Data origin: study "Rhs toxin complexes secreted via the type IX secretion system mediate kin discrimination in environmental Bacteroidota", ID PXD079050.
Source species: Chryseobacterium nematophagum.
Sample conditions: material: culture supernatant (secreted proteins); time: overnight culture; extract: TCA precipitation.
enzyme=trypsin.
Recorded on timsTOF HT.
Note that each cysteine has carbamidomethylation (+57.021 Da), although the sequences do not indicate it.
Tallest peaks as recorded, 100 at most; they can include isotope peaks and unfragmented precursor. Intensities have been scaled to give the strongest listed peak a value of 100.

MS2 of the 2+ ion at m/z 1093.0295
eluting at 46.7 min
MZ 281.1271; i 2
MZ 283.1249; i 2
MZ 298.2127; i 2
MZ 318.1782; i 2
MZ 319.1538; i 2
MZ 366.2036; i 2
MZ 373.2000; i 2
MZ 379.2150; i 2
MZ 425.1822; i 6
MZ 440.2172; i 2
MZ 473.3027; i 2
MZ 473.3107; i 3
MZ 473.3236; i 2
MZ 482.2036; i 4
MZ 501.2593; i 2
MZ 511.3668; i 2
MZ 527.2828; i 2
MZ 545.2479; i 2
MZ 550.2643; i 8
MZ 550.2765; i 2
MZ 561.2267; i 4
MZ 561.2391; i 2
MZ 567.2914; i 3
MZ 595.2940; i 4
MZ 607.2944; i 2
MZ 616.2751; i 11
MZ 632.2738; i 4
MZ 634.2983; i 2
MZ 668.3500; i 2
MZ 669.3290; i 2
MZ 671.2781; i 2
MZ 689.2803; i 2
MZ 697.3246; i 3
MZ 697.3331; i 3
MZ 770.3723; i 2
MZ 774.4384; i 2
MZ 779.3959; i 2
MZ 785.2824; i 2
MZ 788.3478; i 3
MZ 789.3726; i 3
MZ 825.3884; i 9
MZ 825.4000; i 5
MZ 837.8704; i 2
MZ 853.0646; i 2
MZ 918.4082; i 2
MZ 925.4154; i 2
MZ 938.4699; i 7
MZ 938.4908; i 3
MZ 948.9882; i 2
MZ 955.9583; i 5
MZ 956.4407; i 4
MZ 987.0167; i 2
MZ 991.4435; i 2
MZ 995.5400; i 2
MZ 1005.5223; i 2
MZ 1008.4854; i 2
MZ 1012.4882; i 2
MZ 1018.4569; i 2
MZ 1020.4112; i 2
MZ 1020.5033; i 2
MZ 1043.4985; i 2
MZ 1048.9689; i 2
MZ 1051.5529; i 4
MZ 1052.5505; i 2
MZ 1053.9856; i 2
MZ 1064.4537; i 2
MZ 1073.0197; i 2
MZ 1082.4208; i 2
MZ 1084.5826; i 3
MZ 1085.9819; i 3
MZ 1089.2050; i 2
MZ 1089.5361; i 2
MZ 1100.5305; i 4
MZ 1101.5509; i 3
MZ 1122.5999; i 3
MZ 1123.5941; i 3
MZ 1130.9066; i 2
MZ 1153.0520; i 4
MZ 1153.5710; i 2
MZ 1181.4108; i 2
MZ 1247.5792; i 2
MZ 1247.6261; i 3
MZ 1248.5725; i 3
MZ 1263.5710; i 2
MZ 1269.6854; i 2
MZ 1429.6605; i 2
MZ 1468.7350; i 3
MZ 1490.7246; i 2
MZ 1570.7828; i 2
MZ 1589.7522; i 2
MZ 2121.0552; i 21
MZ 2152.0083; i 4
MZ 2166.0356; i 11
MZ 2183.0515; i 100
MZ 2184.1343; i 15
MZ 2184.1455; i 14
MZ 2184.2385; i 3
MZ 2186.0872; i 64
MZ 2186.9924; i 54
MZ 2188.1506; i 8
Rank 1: VAMQDATAQM(ox)ALLQFM(ox)QAGK
Est. probability: 90%
Could also be: none found
Mods: oxidation on M10 and oxidation on M16
Molecular formula: C92H153N25O30S3
Calculated mass: 2184.0377 Da
Bonds covered: 11 of 19
Neutral mass: 2184.044 Da
Order not shown by the fragments: A2-D5, Q9-M10, M16-K20
Identified fragments:
m/z 616.2751: b6
m/z 825.3884: y7
m/z 550.2643: y5
m/z 938.4699: y8
m/z 1051.5529: y9
m/z 1123.5941: y10 isotope
m/z 697.3331: y6
m/z 1122.5999: y10
m/z 1248.5725: b12 isotope
m/z 1468.7350: y13
m/z 788.3478: b8
m/z 545.2479: b5
m/z 1247.5792: b12
m/z 1043.4985: y19^2+
m/z 1052.5505: y9 isotope